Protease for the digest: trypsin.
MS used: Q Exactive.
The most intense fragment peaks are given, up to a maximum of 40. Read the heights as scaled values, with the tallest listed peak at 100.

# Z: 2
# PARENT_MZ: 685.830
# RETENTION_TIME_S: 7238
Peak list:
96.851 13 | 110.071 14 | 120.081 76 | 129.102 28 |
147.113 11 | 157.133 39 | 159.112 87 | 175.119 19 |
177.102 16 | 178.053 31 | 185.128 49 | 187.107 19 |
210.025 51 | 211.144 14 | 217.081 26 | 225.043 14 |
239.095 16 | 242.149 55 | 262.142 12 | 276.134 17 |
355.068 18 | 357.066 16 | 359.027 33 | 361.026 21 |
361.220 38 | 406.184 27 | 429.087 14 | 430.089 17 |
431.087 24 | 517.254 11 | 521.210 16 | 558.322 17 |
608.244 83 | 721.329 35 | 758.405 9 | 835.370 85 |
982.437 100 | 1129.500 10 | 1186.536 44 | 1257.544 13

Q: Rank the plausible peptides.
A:
#1 LAGFFNLSDAC(cam)R, very high

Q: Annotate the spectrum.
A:
- 982.437: y8
- 835.370: y7
- 608.244: y5
- 120.081: imm(F)
- 242.149: b3
- 185.128: b2
- 1186.536: y10
- 157.133: a2
- 721.329: y6
- 406.184: y3
- 175.119: y1
- 276.134: internal AGF
- 521.210: y4
- 1257.544: y11
- 1129.500: y9